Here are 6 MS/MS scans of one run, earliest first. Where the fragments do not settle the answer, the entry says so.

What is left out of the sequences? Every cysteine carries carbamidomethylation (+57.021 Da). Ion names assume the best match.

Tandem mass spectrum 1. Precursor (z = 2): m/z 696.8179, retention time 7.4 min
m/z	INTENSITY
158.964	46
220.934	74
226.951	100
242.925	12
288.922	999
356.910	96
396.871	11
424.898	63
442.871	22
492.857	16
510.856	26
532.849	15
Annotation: nothing assigned
Possible peptides: none found
Precursor neutral mass: 1391.621 Da

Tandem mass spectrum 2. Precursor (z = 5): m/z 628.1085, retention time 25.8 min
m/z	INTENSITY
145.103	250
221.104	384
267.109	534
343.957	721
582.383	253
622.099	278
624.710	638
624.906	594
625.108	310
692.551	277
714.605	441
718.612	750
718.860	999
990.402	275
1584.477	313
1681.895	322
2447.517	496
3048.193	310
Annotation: nothing assigned
Possible peptides: unassigned
Precursor neutral mass: 3135.506 Da

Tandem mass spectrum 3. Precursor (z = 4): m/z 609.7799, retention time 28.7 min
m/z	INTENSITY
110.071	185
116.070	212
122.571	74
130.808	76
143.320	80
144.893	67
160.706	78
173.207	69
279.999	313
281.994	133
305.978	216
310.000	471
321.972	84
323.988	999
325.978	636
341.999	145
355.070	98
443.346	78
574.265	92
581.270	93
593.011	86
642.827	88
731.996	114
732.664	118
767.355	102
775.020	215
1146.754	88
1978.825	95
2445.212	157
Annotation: nothing assigned
Possible peptides: not identified
Precursor neutral mass: 2435.090 Da

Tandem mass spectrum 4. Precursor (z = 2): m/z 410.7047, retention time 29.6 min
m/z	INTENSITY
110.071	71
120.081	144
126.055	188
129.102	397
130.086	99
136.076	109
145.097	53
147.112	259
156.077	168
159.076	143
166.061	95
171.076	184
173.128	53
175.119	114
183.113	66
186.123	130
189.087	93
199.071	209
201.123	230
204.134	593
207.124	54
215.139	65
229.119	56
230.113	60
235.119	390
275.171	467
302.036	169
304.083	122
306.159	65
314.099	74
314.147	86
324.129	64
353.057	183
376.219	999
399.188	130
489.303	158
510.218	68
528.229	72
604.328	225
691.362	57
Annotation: y1 +K (147.112); y2 +G (204.134); y3 +A (275.171); y4 +T (376.219); y5 +I (489.303); y6 +D (604.328); y7 +S (691.362); y1-H2O (129.102); y1-NH3 (130.086); y2-H2O (186.123); b2-H2O (199.071); b3-H2O (314.099); b5-H2O (528.229); a2 (189.087); internal-DI-CO (201.123); internal-IT (215.139); internal-DI (229.119); internal-TAG (230.113)
Possible peptides:
- ESDITAGK - secure, 99%
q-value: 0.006
Precursor neutral mass: 819.395 Da

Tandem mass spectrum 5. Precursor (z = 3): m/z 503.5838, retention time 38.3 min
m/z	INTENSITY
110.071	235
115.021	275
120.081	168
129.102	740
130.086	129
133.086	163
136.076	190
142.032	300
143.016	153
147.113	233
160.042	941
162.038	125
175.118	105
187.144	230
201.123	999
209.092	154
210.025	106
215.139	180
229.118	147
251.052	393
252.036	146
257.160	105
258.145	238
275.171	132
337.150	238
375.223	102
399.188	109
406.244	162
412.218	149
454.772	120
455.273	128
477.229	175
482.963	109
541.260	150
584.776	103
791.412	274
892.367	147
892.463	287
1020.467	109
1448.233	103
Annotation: y1 +K (147.113); y2 +Q (275.171); y4 +SD (477.229); y7 +DYH (892.367); y8 +K (1020.467); b2 +DL (229.118); y1-H2O (129.102); y1-NH3 (130.086); y2-H2O (257.160); y2-NH3 (258.145); a2 (201.123); H immonium (110.071); F immonium (120.081); Y immonium (136.076)
Possible peptides:
- DLLFKDYHSDQK - secure, 98%
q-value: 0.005
Precursor neutral mass: 1507.730 Da

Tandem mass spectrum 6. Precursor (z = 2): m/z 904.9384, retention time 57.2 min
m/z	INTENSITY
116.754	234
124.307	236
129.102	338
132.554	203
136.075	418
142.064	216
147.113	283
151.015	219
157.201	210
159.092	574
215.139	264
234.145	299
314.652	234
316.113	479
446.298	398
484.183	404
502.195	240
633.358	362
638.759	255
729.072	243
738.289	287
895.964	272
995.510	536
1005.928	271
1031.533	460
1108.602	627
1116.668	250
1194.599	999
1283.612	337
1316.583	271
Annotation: y1 +K (147.113); y2 +S (234.145); y4 +LV (446.298); y10 (1031.533); y11 +Y (1194.599); b3 +EGE (316.113); b4 +W (502.195); y1-H2O (129.102); b4-H2O (484.183); Y immonium (136.075); W immonium (159.092)
Possible peptides:
- EGEWLYADNDGILVSK - probable, 90%
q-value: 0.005
Precursor neutral mass: 1807.862 Da

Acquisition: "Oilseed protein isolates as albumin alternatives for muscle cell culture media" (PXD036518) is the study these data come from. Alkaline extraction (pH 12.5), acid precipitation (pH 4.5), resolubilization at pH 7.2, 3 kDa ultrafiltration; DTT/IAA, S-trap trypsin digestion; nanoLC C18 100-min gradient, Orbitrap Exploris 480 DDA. The sample: organism: Glycine max; material: soybean protein isolate; extract: alkaline extraction, acid precipitation, soluble at pH 7.2, ultrafiltration 3 kDa. Protein digestion was performed with trypsin. Acquisition details: instrument Orbitrap Exploris 480, fragmentation HCD.